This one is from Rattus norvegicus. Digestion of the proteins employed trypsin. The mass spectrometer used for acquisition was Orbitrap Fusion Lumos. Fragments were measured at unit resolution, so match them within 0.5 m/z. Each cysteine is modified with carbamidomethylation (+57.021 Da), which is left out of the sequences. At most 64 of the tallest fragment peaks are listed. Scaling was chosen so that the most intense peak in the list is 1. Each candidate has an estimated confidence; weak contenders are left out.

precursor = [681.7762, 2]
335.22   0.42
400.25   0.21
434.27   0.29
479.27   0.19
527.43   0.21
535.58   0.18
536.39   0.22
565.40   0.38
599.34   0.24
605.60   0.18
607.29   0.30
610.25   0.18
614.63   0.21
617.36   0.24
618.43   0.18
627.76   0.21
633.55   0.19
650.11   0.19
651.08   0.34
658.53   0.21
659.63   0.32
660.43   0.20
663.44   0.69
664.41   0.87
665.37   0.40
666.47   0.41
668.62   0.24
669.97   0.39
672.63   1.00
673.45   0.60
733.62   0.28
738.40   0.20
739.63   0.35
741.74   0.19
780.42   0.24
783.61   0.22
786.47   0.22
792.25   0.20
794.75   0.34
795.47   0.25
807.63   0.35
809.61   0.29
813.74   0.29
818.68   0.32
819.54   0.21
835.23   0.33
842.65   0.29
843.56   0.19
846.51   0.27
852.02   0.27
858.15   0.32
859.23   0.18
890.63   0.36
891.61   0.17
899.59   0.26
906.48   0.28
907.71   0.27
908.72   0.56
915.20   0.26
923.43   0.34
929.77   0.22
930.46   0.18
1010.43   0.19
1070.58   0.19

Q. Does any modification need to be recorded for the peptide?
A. The answer is no.

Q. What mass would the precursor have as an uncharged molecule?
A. Result 1361.538 Da; calc: (m/z − 1.00728) × 2.

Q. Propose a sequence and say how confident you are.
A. EYFNEDMVCR
Conf.: 0.99

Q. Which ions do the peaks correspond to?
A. y2+ 335.22, y3+ 434.27, y4+ 565.40, y7+ 923.43, y8+ 1070.58, y9++ 617.36, b6-H2O+ 780.42, b8-H2O+ 1010.43, precursor-H2O++ 672.63